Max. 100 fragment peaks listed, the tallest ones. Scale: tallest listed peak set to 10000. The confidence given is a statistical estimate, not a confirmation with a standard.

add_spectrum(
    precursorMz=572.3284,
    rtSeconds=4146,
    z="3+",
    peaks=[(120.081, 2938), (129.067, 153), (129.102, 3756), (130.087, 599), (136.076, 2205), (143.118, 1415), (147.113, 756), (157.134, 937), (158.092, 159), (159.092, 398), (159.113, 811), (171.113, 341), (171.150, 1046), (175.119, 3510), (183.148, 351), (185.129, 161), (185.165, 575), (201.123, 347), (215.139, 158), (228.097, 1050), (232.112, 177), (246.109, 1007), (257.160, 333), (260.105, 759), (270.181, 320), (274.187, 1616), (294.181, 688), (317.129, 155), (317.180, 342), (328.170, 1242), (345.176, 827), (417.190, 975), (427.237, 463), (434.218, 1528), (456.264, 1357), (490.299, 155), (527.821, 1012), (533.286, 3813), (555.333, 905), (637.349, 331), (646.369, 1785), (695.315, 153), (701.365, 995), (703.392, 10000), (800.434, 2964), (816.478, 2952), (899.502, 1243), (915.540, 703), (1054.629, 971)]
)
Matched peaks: 175.119 = y1 +R, 274.187 = y2 +V, 434.218 = y3 +C[Carbamidomethyl], 533.286 = y4 +V, 646.369 = y5 +I, 703.392 = y6 +G, 816.478 = y7 +L, 915.540 = y8 +V, 246.109 = b3 +SSA, 345.176 = b4 +V, 701.365 = b7 +KPM, 800.434 = b8 +V, 899.502 = b9 +V, 158.092 = y1-NH3, 257.160 = y2-NH3, 417.190 = y3-NH3, 228.097 = b3-H2O, 317.180 = a4, 143.118 = int. AV-CO, 171.113 = int. AV, 232.112 = int. VC[Carbamidomethyl]-CO, 260.105 = int. VC[Carbamidomethyl], 270.181 = int. VLG, 328.170 = int. PMV, 427.237 = int. PMVV, 456.264 = int. VKPM
ID: SSAVKPMVVLGIVC[Carbamidomethyl]VR, 0.99
Monoisotopic mass: 1713.9634 Da
Bonds covered: 11 of 15
Measured neutral mass: 1713.963 Da
Residues whose order the peaks leave open: S1-A3, K5-M7

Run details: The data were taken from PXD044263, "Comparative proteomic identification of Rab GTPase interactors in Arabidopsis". The sample originates from Arabidopsis thaliana. Sample conditions: strain: Col-0; material: roots; treatment: naphthyl acetic acid; dose: 5 µM; time: 3 days after treatment (17 days growth); medium: 0.3x Murashige and Skoog, 1% sucrose, liquid; extract: anti-GFP co-immunoprecipitation of crosslinked microsomes. The sample was digested using trypsin. Acquisition instrument: Q Exactive.